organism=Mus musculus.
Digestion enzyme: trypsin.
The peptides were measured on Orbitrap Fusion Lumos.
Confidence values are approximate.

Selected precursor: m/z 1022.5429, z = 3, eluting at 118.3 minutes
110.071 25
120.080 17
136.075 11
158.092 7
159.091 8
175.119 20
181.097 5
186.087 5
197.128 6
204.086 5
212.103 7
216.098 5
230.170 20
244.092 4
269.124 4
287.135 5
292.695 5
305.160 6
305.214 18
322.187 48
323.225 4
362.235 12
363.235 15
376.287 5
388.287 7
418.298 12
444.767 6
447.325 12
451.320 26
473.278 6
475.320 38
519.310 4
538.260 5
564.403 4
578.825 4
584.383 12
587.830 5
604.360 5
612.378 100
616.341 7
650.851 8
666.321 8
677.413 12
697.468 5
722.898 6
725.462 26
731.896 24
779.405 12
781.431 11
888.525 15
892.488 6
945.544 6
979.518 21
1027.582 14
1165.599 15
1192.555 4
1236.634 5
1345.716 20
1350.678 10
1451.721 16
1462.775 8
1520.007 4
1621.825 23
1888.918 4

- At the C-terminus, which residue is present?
  R, arginine.

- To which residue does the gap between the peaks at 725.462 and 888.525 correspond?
  The distance between the peaks is 163.063, which fits the residue mass of tyrosine (Y), 163.063.

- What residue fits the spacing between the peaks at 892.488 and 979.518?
  The residue mass of serine (S) is 87.032, which matches the gap of 87.030.

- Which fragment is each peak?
  175.12 = y1 +R; 322.19 = y2 +F; 538.26 = y4 +TD; 666.32 = y5 +Q; 779.41 = y6 +I; 892.49 = y7 +I; 979.52 = y8 +S; 1165.60 = y9 +W; 1236.63 = y10 +A; 1350.68 = y11 +N; 1451.72 = y12 +T; 1621.83 = y14 +GL; 362.24 = b1 +[TMTpro]-G; 475.32 = b2 +L; 612.38 = b3 +H; 725.46 = b4 +L; 363.24 = b4²⁺; 888.53 = b5 +Y; 444.77 = b5²⁺; 945.54 = b6 +G; 473.28 = b6²⁺; 587.83 = b8²⁺ +TQ; 616.34 = b9²⁺ +G; 1345.72 = b10 +N; 722.90 = b11²⁺ +V; 158.09 = y1-NH3; 305.16 = y2-NH3; 578.83 = b8-H2O²⁺; 447.33 = a2; 584.38 = a3; 697.47 = a4; 186.09 = internal QG; 216.10 = internal TN; 269.12 = internal GTQ-H2O; 287.14 = internal GTQ; 110.07 = imm. H; 120.08 = imm. F; 136.08 = imm. Y; 159.09 = imm. W; 305.21 = intact tag

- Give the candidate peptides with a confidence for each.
  [TMTpro]-GLHLYGTQGNVGLTNAWSIIQTDFR, 0.99